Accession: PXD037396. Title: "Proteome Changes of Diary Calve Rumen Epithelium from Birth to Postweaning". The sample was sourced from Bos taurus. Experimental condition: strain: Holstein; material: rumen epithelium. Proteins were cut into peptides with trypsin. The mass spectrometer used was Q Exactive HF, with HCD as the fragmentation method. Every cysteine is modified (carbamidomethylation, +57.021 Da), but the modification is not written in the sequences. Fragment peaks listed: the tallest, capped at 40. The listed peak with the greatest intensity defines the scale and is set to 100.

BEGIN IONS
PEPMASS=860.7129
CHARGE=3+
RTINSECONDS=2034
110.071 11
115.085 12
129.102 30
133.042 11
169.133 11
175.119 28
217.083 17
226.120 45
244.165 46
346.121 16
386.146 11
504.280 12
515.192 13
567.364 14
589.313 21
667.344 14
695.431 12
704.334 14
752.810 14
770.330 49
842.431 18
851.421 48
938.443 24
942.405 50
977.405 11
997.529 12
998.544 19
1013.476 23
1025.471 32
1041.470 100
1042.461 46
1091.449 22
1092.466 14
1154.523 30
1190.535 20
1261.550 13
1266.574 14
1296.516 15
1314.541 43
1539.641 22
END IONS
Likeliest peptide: KLFDYCDVPQCESSFDCGKPK, probability 99%
Chemical formula: C111H166N28O37S3
Monoisotopic mass: 2579.1131 Da
Intensity explained: 65%
Bonds covered: 11 of 20
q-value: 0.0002
From protein: Plasminogen (PLG, E1B726)
Organism: Bos taurus
Residues whose order the peaks leave open: K1-D4, C6-D7, P9-Q10, S14-F15, C17-K19, P20-K21
Peak labels:
1041.470	b8
942.405	b7
770.330	y13++
244.165	y2
226.120	int PQ
1314.541	y11
1025.471	y9
1154.523	y10
129.102	y1-H2O
938.443	y8
1013.476	a8
1539.641	y13
589.313	y5
217.083	int ES
1296.516	y11-H2O
1266.574	b10
667.344	b5
704.334	y6
515.192	int PQCE
504.280	b4
386.146	int PQC
133.042	Imm-C(cam)